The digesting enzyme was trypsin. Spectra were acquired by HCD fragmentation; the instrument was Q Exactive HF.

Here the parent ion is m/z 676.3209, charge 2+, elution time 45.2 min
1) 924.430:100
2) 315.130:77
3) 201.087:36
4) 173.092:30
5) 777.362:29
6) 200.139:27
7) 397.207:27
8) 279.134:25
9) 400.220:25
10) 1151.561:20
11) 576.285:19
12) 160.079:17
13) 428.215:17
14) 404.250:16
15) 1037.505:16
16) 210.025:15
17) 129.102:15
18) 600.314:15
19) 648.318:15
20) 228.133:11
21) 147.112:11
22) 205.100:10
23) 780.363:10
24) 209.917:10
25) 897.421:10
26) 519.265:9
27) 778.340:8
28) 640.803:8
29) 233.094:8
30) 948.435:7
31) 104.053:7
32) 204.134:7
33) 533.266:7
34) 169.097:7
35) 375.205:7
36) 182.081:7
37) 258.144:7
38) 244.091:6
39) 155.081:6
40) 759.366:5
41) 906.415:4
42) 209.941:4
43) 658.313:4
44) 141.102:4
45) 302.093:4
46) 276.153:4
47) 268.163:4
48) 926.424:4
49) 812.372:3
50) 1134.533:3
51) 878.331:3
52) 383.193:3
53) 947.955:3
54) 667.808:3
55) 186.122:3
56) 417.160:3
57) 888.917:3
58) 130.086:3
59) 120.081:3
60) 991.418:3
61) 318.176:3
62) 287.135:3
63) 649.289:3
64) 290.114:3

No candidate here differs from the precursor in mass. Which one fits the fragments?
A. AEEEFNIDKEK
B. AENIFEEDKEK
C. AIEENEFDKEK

Answer: B
Matched ions (b and y): 7 for A, 14 for B and 4 for C.

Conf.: confident, 99%
Fragment assignments:
* 120.08 = Imm-F
* 129.10 = y1-18
* 130.09 = y1-17
* 147.11 = y1
* 173.09 = a2
* 200.14 = internal NI-28
* 201.09 = b2
* 228.13 = internal NI
* 244.09 = internal EN
* 258.14 = y2-18
* 276.15 = y2
* 287.14 = a3
* 315.13 = b3
* 375.21 = internal NIF
* 400.22 = a4
* 404.25 = y3
* 428.22 = b4
* 519.27 = y8^2
* 576.29 = y9^2
* 640.80 = y10^2
* 648.32 = y5
* 667.81 = parent-17^2
* 777.36 = y6
* 906.42 = y7-18
* 924.43 = y7
* 1037.51 = y8
* 1134.53 = y9-17
* 1151.56 = y9